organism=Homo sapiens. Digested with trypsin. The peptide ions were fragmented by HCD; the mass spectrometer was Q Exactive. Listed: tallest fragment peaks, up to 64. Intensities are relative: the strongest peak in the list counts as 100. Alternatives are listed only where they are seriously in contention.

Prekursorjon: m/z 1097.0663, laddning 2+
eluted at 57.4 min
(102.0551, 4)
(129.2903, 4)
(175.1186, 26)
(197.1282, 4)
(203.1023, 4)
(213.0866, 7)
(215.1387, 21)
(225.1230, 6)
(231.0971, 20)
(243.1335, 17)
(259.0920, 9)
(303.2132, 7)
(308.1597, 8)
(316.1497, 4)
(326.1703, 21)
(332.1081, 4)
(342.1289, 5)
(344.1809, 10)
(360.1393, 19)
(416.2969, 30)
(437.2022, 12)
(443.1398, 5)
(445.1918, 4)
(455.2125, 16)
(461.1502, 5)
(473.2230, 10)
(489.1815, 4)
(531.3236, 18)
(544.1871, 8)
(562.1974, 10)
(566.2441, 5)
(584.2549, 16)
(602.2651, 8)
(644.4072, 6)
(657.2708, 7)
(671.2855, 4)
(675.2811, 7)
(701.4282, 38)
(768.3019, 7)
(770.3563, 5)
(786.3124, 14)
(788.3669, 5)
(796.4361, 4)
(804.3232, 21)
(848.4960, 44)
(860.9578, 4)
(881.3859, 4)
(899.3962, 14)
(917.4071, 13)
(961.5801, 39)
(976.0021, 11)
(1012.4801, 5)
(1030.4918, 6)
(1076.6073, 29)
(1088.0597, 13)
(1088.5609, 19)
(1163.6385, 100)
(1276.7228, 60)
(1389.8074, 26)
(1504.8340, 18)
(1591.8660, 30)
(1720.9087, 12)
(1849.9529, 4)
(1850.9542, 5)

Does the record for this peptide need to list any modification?
No, none to report.

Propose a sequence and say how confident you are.
  ELTEESDLLSDIFGLDLKR (near certain)

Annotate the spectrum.
a1: 102.06
y1: 175.12
internal-TE-CO: 203.10
internal-TE-H2O: 213.09
a2: 215.14
b2-H2O: 225.12
internal-TE: 231.10
b2: 243.13
internal-EE: 259.09
y2: 303.21
internal-SDL: 316.15
b3-H2O: 326.17
internal-ESD: 332.11
internal-TEE-H2O: 342.13
b3: 344.18
internal-TEE: 360.14
y3: 416.30
internal-ESDL: 445.19
b4-H2O: 455.21
internal-EESD: 461.15
b4: 473.22
y4: 531.32
b5-H2O: 584.25
b5: 602.27
y5: 644.41
b6-H2O: 671.29
y6: 701.43
b7-H2O: 786.31
y14^2: 796.44
b7: 804.32
y7: 848.50
y15^2: 860.96
b8-H2O: 899.40
b8: 917.41
y8: 961.58
y17^2: 976.00
b9-H2O: 1012.48
b9: 1030.49
y9: 1076.61
p-H2O^2: 1088.06
p-NH3^2: 1088.56
y10: 1163.64
y11: 1276.72
y12: 1389.81
y13: 1504.83
y14: 1591.87
y15: 1720.91
y16: 1849.95
y16 iso1: 1850.95

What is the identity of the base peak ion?
That's y10 at m/z 1163.6385, in other words the last 10 residues (SDIFGLDLKR), charge 1+.